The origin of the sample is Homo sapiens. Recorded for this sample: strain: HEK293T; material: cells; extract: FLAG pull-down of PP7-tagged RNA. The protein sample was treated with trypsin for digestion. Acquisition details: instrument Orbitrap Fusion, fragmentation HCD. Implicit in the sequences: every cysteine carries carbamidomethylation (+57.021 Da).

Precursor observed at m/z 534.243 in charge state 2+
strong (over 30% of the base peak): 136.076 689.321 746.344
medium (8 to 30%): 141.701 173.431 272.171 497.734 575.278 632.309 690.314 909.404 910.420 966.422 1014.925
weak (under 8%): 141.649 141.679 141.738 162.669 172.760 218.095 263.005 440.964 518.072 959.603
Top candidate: TGYGGGFNER[Label:13C(6)15N(4)], 99%
Modifications: a heavy SILAC label on R10
Formula: C39[13C]6H64N10[15N]4O16
Theoretical neutral mass: 1066.4707 Da
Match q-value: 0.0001
From protein: Zinc finger Ran-binding domain-containing protein 2 (ZRANB2, O95218)
Protein positions: 100-109
Protein's organism: Homo sapiens
Precursor neutral mass: 1066.471 Da
Order not fixed by the main ion series: F7-R10
Annotation:
746.344,y7
136.076,Y immonium
689.321,y6
909.404,y8
966.422,y9
575.278,y4